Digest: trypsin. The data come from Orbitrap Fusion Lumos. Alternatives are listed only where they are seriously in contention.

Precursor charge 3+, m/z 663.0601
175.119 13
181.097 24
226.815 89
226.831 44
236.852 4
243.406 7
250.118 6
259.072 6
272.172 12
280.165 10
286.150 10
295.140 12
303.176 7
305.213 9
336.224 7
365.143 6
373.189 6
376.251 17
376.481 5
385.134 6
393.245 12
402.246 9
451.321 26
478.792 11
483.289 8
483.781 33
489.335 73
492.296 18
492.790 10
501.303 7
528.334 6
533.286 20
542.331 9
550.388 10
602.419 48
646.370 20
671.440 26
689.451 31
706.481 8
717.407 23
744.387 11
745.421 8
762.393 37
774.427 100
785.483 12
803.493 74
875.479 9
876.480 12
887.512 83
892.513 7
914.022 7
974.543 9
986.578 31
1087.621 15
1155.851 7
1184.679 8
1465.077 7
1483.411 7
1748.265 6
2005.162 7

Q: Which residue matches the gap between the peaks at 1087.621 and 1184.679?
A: The gap equals 97.058 and corresponds to proline (P), which has a residue mass of 97.053.

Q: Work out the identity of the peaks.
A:
y1 +R	175.119
y2 +Q	303.176
y3 +V	402.246
y4 +M	533.286
y5 +I	646.370
y6 +A	717.407
y7 +G	774.427
y8 +I	887.512
y9 +V	986.578
y10 +T	1087.621
y11 +P	1184.679
b1 +[TMTpro]-A	376.251
b2 +L	489.335
b3 +I	602.419
b4 +S	689.451
b5 +N	803.493
y2-NH3	286.150
b4-H2O	671.440
b5-H2O	785.483
GAIM internal	373.189
tag ion	305.213

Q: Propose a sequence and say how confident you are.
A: [TMTpro]-ALISNPTVIGAIMVQR 99%

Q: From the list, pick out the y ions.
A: y1, y2, y3, y4, y5, y6, y7, y8, y9, y10 and y11.

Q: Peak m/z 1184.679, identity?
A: m/z 1184.679 is y11: the last 11 residues (PTVIGAIMVQR), charge 1+.

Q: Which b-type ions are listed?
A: b1, b2, b3, b4 and b5.

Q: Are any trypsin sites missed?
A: None were missed.